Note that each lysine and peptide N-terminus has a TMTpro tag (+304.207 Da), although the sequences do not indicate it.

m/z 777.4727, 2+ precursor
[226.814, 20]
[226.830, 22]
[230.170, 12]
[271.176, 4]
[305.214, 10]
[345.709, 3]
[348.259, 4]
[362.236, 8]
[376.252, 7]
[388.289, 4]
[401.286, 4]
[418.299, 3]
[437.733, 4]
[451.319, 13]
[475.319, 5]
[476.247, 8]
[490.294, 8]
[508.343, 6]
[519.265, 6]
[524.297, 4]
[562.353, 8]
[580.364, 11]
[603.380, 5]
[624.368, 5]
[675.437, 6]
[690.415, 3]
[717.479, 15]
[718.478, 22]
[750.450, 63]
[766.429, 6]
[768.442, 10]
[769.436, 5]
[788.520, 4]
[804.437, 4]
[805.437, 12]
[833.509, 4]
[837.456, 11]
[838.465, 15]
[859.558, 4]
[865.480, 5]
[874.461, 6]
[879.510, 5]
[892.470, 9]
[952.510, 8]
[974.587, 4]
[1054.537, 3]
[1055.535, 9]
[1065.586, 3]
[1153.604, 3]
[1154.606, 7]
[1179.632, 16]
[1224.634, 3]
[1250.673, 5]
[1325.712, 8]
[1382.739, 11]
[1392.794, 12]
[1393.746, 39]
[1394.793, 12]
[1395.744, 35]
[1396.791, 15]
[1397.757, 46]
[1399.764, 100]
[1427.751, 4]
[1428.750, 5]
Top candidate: GISILADEK (prob. 90%)
Modified residues: only the fixed ones | Molecular formula: C57[13C]14H122N12[15N]4O21 | Calculated mass: 1552.9322 Da | Precursor error: -0.8 ppm | Bonds covered: 8 of 8 | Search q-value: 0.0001 | Observed mass: 1552.931 Da
Explained peaks: y1 (451.32), y2 (580.36), y4 (766.43), y5 (879.51), b1 (362.24), b2 (475.32), b3 (562.35), b4 (675.44), b5 (788.52), b6 (859.56), b7 (974.59), tag ion (305.21)
Another precursor seems to contribute: ANISDSYVLLR [z=2] - y3 (401.29), b2 (490.29), b3 (603.38), b4 (690.42), y6 (750.45), b5 (805.44), y7 (865.48), b6 (892.47), y8 (952.51), b7 (1055.54), b8 (1154.61), y10 (1179.63)

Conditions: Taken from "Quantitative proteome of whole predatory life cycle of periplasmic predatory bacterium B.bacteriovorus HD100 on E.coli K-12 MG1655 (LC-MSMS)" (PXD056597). Species: Bdellovibrio bacteriovorus HD100. Conditions of this sample: strain: HD100 and K-12 MG1655; material: cell pellet; genotype: wild type; medium: Ca/HEPES buffer. The proteins were cleaved with trypsin. The mass spectrometer was Orbitrap Fusion Lumos.